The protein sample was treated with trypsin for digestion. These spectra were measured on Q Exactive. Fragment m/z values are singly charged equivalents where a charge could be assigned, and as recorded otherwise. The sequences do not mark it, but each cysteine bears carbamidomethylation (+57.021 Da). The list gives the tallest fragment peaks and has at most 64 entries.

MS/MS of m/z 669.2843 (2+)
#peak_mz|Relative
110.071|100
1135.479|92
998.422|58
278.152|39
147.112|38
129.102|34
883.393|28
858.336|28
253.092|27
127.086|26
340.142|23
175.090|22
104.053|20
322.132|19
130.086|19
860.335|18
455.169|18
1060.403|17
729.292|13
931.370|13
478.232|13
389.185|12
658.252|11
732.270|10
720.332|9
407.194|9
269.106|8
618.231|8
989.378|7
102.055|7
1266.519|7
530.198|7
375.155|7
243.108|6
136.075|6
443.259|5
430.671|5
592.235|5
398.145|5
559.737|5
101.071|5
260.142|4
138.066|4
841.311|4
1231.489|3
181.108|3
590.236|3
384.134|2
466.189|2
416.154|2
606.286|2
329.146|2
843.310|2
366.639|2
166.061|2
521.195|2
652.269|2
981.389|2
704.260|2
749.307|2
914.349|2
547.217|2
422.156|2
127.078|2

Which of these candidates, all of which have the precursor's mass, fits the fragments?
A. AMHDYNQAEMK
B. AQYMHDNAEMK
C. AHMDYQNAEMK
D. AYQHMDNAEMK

Option A, AMHDYNQAEMK. Matched b and y ions by option: 20 for A, 10 for B, 16 for C and 10 for D.

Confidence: 0.99
Fragment assignments: Imm-Q 101.071; Imm-E 102.055; Imm-M 104.053; Imm-H 110.071; y(1)-H2O 129.102; y(1)-NH3 130.086; Imm-Y 136.075; y(1) 147.112; a(2) 175.090; int NQ 243.108; int HD 253.092; y(2)-H2O 260.142; int MH 269.106; y(2) 278.152; b(3)-H2O 322.132; int QAE 329.146; b(3) 340.142; b(6)(2+) 366.639; int MHD 384.134; y(3)-H2O 389.185; y(3) 407.194; int HDY 416.154; b(7)-NH3(2+) 422.156; b(7)(2+) 430.671; b(4) 455.169; b(8)(2+) 466.189; y(4) 478.232; int DYNQ 521.195; int HDYN 530.198; y(9)-NH3(2+) 559.737; a(5) 590.236; y(5) 606.286; b(5) 618.231; y(6) 720.332; b(6) 732.270; b(7)-NH3 843.310; b(7) 860.335; y(7) 883.393; b(8)-NH3 914.349; b(8) 931.370; y(8)-NH3 981.389; y(8) 998.422; b(9) 1060.403; y(9) 1135.479; y(10) 1266.519